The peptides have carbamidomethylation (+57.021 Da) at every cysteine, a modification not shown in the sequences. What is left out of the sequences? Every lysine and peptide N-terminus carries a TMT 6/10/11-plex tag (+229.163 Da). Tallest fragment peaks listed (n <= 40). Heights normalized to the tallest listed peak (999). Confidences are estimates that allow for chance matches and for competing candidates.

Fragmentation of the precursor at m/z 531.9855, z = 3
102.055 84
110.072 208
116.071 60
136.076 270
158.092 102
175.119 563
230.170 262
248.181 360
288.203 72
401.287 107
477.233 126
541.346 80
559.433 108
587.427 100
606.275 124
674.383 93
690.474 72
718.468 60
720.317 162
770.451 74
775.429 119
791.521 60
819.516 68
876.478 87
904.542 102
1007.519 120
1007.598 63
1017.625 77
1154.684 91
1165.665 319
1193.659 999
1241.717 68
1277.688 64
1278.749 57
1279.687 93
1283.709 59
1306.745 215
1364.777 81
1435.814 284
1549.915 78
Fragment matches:
ion	m/z
imm. E	102.06
y1-NH3	158.09
y1	175.12
tag ion	230.17
y2	288.20
y3	401.29
a1	559.43
b1	587.43
y6	674.38
a2	690.47
b2	718.47
y7	775.43
a3	791.52
b3	819.52
y8	876.48
y9	1007.52
b5	1007.60
a7	1165.67
b7	1193.66
a8	1278.75
b8	1306.75
Rank 1: KMTTSGEIIR
Conf.: secure, 99%
PTMs: only the fixed ones
Calculated monoisotopic mass: 1592.9326 Da
Precursor error: +1.3 ppm
Intensity explained: 60%
Cleavages seen: 8 of 9
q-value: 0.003
Specificity: one end was not made by the enzyme
Residues whose order the peaks leave open: G6-E7

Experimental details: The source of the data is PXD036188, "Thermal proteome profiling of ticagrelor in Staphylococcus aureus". Origin (species): Staphylococcus aureus. Sample details: tmt mix: ticagrelor doses and temperatures (2D thermal proteome profiling). The proteins had been digested by trypsin. Which instrument? Q Exactive.